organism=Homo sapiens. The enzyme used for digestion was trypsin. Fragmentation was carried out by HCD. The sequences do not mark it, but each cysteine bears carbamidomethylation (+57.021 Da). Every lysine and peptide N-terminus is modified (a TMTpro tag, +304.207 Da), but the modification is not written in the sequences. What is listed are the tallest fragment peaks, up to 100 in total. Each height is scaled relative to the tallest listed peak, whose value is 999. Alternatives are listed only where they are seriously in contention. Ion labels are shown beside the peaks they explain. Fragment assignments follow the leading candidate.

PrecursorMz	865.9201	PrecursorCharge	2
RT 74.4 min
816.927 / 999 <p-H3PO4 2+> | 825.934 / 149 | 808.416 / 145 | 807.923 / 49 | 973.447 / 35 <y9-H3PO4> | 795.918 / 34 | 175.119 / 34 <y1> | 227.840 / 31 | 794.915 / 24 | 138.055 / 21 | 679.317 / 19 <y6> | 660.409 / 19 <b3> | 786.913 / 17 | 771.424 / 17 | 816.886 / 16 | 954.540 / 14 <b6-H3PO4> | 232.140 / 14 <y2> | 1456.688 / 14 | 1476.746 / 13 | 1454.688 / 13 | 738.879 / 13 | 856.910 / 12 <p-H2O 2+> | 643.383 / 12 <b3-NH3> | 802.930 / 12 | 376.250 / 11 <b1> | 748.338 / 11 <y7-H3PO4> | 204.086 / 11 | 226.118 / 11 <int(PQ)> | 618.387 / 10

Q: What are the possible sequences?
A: AQRPQS(+79.97)CTSVGR
Reliability: 95%
Other possibilities: n/a

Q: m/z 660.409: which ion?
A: The ion observed at m/z 660.409 is b3. It represents the first 3 residues (AQR), charge 1+.

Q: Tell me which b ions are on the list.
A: b1 and b3.